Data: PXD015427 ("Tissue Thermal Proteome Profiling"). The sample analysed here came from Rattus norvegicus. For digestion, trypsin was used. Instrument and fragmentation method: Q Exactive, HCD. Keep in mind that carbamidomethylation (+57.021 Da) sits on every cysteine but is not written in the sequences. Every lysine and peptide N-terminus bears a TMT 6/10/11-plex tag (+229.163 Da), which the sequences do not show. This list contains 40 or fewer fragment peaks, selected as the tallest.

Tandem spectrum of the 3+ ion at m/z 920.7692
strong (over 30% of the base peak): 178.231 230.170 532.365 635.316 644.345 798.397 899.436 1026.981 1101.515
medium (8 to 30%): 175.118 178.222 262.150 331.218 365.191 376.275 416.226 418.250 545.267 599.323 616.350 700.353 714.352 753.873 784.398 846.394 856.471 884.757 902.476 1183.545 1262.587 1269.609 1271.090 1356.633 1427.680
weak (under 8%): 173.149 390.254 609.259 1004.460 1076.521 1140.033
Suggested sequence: TSPEPQREDASPAPGTTAEEAM(+15.99)SR (very likely)
PTMs: oxidation on M22; Chemical formula: C109[13C]4H183N32[15N]O45S; Calculated monoisotopic mass: 2759.2871 Da; Precursor error: -0.5 ppm; Bonds covered: 9 of 23; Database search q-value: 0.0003; Precursor neutral mass: 2759.286 Da; Order not fixed by the main ion series: P3-E4, P5-D9, A10-S11, P12-A13, P14-E19, E20-M22
Explained peaks: 175.118 [y1+], 262.150 [y2+], 609.259 [y5+], 331.218 [b1+], 418.250 [b2+], 644.345 [b4+], 635.316 [b9++], 714.352 [b11++], 798.397 [b13++], 1076.521 [b19++], 416.226 [y4-CH4SO+], 545.267 [y5-CH4SO+], 846.394 [y8-CH4SO+], 1004.460 [y10-CH4SO+], 1101.515 [y11-CH4SO+], 1269.609 [y13-CH4SO+], 1356.633 [y14-CH4SO+], 1427.680 [y15-CH4SO+], 753.873 [b12-H2O++], 390.254 [a2+], 616.350 [a4+], 899.436 [parent-CH4SO+++], 230.170 [cleaved tag]